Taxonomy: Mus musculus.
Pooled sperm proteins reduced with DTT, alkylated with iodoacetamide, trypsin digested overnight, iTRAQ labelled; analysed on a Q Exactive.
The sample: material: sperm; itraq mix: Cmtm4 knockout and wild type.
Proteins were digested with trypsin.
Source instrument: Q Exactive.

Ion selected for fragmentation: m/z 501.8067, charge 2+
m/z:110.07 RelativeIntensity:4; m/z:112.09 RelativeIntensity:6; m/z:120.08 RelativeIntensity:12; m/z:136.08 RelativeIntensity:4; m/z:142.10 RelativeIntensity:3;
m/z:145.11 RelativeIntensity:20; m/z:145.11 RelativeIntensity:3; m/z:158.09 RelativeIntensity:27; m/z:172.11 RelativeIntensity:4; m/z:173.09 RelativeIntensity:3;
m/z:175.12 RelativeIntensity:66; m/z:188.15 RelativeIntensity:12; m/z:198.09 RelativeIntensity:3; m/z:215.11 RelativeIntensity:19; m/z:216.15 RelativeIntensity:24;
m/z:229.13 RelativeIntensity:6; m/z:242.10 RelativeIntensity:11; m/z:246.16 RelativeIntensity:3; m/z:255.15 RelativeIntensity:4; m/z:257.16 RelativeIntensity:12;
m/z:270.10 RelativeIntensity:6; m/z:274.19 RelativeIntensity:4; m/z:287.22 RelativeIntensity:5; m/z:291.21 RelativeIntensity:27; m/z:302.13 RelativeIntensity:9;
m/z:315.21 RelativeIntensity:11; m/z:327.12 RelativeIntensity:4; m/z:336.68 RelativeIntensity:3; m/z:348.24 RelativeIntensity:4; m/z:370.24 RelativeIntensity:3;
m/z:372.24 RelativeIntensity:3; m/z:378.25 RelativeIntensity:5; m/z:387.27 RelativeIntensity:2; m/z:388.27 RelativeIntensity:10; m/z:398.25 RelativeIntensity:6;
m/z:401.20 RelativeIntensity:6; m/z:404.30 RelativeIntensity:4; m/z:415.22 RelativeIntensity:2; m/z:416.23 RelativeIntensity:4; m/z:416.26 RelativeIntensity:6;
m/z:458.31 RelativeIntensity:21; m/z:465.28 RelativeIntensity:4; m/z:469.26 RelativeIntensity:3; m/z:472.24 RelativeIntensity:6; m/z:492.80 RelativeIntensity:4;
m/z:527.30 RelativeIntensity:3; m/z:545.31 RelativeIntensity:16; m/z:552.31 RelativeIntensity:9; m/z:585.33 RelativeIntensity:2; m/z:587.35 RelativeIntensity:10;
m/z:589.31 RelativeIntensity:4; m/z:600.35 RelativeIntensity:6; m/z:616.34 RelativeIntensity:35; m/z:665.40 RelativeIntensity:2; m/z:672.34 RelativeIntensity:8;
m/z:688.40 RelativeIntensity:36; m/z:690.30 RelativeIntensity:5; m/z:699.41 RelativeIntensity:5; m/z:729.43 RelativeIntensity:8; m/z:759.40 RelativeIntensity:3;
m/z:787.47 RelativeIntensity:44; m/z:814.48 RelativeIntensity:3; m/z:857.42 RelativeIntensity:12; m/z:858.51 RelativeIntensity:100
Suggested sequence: (itraq4)-AVTEAIVR
Confidence in the match: confident
PTMs: an iTRAQ 4-plex tag on the N-terminus
Mass error: -0.3 ppm
Intensity explained: 57%
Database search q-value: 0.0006
Peptide ends: one end was not made by the enzyme
Stretches of unproven order: none
Fragment annotation:
m/z:110.07 RelativeIntensity:4 assignment:?; m/z:112.09 RelativeIntensity:6 assignment:immonium R-NH3; m/z:120.08 RelativeIntensity:12 assignment:?; m/z:136.08 RelativeIntensity:4 assignment:?; m/z:142.10 RelativeIntensity:3 assignment:?;
m/z:145.11 RelativeIntensity:20 assignment:tag ion; m/z:145.11 RelativeIntensity:3 assignment:?; m/z:158.09 RelativeIntensity:27 assignment:y1-NH3; m/z:172.11 RelativeIntensity:4 assignment:?; m/z:173.09 RelativeIntensity:3 assignment:?;
m/z:175.12 RelativeIntensity:66 assignment:y1; m/z:188.15 RelativeIntensity:12 assignment:a1; m/z:198.09 RelativeIntensity:3 assignment:?; m/z:215.11 RelativeIntensity:19 assignment:?; m/z:216.15 RelativeIntensity:24 assignment:b1;
m/z:229.13 RelativeIntensity:6 assignment:?; m/z:242.10 RelativeIntensity:11 assignment:?; m/z:246.16 RelativeIntensity:3 assignment:?; m/z:255.15 RelativeIntensity:4 assignment:?; m/z:257.16 RelativeIntensity:12 assignment:y2-NH3;
m/z:270.10 RelativeIntensity:6 assignment:?; m/z:274.19 RelativeIntensity:4 assignment:y2; m/z:287.22 RelativeIntensity:5 assignment:a2; m/z:291.21 RelativeIntensity:27 assignment:?; m/z:302.13 RelativeIntensity:9 assignment:int TEA;
m/z:315.21 RelativeIntensity:11 assignment:b2; m/z:327.12 RelativeIntensity:4 assignment:?; m/z:336.68 RelativeIntensity:3 assignment:?; m/z:348.24 RelativeIntensity:4 assignment:?; m/z:370.24 RelativeIntensity:3 assignment:y3-NH3;
m/z:372.24 RelativeIntensity:3 assignment:?; m/z:378.25 RelativeIntensity:5 assignment:?; m/z:387.27 RelativeIntensity:2 assignment:y3; m/z:388.27 RelativeIntensity:10 assignment:a3; m/z:398.25 RelativeIntensity:6 assignment:b3-H2O;
m/z:401.20 RelativeIntensity:6 assignment:int VTEA; m/z:404.30 RelativeIntensity:4 assignment:?; m/z:415.22 RelativeIntensity:2 assignment:int TEAI; m/z:416.23 RelativeIntensity:4 assignment:?; m/z:416.26 RelativeIntensity:6 assignment:b3;
m/z:458.31 RelativeIntensity:21 assignment:y4; m/z:465.28 RelativeIntensity:4 assignment:?; m/z:469.26 RelativeIntensity:3 assignment:?; m/z:472.24 RelativeIntensity:6 assignment:?; m/z:492.80 RelativeIntensity:4 assignment:precursor-H2O^2;
m/z:527.30 RelativeIntensity:3 assignment:b4-H2O; m/z:545.31 RelativeIntensity:16 assignment:b4; m/z:552.31 RelativeIntensity:9 assignment:?; m/z:585.33 RelativeIntensity:2 assignment:?; m/z:587.35 RelativeIntensity:10 assignment:y5;
m/z:589.31 RelativeIntensity:4 assignment:?; m/z:600.35 RelativeIntensity:6 assignment:?; m/z:616.34 RelativeIntensity:35 assignment:b5; m/z:665.40 RelativeIntensity:2 assignment:?; m/z:672.34 RelativeIntensity:8 assignment:?;
m/z:688.40 RelativeIntensity:36 assignment:y6; m/z:690.30 RelativeIntensity:5 assignment:?; m/z:699.41 RelativeIntensity:5 assignment:?; m/z:729.43 RelativeIntensity:8 assignment:b6; m/z:759.40 RelativeIntensity:3 assignment:?;
m/z:787.47 RelativeIntensity:44 assignment:y7; m/z:814.48 RelativeIntensity:3 assignment:?; m/z:857.42 RelativeIntensity:12 assignment:?; m/z:858.51 RelativeIntensity:100 assignment:?